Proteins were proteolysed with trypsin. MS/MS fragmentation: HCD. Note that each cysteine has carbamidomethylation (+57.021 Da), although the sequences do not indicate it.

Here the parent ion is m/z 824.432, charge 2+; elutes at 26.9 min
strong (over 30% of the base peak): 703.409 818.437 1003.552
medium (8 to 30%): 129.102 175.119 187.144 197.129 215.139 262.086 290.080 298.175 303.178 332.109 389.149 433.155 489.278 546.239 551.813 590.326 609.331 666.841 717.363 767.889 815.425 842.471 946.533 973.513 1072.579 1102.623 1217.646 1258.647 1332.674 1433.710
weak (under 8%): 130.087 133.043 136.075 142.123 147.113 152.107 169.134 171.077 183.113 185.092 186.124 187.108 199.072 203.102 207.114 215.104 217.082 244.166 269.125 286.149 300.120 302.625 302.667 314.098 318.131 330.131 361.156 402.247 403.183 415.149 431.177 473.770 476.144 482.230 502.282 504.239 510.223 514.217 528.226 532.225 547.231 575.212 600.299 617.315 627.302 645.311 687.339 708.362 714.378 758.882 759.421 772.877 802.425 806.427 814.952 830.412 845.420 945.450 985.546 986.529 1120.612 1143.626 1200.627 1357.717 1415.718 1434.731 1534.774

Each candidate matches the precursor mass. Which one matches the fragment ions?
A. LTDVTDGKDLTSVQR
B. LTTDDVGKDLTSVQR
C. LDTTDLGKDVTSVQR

Answer: B
Matched b and y ions per candidate: 19 for A, 25 for B and 12 for C.

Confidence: 0.99
Peak identities: 175.12: y1; 185.09: int. TT-H2O; 186.12: int. GK; 187.11: int. SV; 187.14: a2; 197.13: b2-H2O; 199.07: int. TD-H2O; 203.10: int. TT; 215.10: int. DV; 215.14: b2; 217.08: int. TD; 286.15: y2-NH3; 298.18: b3-H2O; 300.12: int. TTD-H2O; 303.18: y2; 314.10: int. TDD-H2O; 318.13: int. TTD; 330.13: int. DDV; 332.11: int. TDD; 402.25: y3; 431.18: int. TDDV; 433.16: int. TTDD; 473.77: y8^2; 489.28: y4; 502.28: y9^2; 528.23: b5-H2O; 546.24: b5; 551.81: y10^2; 590.33: y5; 609.33: y11^2; 617.32: a6; 627.30: b6-H2O; 645.31: b6; 666.84: y12^2; 703.41: y6; 708.36: y13-H2O^2; 717.36: y13^2; 758.88: y14-H2O^2; 767.89: y14^2; 815.43: precursor-H2O^2; 818.44: y7; 945.45: b9; 946.53: y8; 985.55: y9-H2O; 986.53: y9-NH3; 1003.55: y9; 1102.62: y10; 1200.63: y11-NH3; 1217.65: y11; 1332.67: y12; 1415.72: y13-H2O; 1433.71: y13; 1534.77: y14